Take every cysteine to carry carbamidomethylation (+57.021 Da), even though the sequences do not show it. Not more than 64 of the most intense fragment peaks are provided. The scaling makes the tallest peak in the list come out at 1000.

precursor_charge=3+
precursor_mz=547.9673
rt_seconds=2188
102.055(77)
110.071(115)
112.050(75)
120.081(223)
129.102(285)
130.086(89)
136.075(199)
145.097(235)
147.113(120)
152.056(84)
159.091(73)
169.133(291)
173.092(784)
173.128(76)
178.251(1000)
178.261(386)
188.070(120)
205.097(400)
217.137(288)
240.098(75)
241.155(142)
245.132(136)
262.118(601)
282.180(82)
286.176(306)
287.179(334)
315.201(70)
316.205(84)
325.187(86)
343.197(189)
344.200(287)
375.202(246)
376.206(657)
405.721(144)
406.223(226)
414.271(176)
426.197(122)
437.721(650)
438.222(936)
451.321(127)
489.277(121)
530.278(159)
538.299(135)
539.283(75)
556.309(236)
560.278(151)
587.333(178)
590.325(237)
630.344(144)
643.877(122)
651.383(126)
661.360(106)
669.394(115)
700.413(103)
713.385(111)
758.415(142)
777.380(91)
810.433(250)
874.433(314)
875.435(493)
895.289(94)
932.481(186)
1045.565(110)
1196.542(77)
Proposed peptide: QQSVLLVPM[Oxidation]DTPGIK (secure)
Mods: oxidation on M9
Calculated monoisotopic mass: 1640.8807 Da
Error: -0.4 ppm
Bonds covered: 7 of 14
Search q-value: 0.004
Protein: Acyl-CoA dehydrogenase family member 10 (ACAD10, Q6JQN1)
Protein positions: 853-867
Organism: Homo sapiens
Order not fixed by the main ion series: Q1-L5, D10-T11, P12-I14
Assignments:
147.113 y1
414.271 y4
630.344 y6
777.380 y7
874.433 y8
437.721 y8++
556.309 b5
669.394 b6
129.102 y1-H2O
130.086 y1-NH3
713.385 y7-CH4SO
810.433 y8-CH4SO
405.721 y8-CH4SO++
240.098 b2-NH3
426.197 b4-NH3
538.299 b5-H2O
539.283 b5-NH3
651.383 b6-H2O

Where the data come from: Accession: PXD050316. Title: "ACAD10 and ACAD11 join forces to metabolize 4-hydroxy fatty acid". Species of origin: Homo sapiens. Experimental condition: material: cell lysate affinity pull-down; extract: anti-HA pull-down. Enzymatic digestion was performed using trypsin. The instrument was Orbitrap Fusion Lumos, and the fragmentation method was HCD.